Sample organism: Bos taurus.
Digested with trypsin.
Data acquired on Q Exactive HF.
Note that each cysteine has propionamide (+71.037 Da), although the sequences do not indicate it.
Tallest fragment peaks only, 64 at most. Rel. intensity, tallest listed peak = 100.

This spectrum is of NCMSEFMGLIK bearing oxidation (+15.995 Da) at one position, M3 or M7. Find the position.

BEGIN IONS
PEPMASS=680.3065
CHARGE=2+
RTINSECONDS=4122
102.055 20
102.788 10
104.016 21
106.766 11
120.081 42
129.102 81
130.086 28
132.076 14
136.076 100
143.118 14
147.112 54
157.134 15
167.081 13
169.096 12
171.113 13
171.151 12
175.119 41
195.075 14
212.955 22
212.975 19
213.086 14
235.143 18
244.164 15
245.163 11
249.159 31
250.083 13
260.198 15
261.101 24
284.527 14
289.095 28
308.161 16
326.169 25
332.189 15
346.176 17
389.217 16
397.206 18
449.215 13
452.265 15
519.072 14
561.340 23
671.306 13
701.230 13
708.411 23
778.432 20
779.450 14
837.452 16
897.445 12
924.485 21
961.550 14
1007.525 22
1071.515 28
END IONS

The answer is M3, corresponding to NCM(ox)SEFMGLIK. The assignment to M3 agrees with y5 at 561.340, y6 at 708.411 and y8 at 924.485, while the assignment to M7 does not.

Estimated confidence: almost certain, 99%
Matched peaks: 129.102: y1-H2O; 147.112: y1; 120.081: F immonium; 1071.515: y9; 130.086: y1-NH3; 289.095: b2; 261.101: a2; 708.411: y6; 561.340: y5; 1007.525: y9-CH4SO; 924.485: y8; 102.055: E immonium; 837.452: y7; 260.198: y2; 671.306: p-H2O²⁺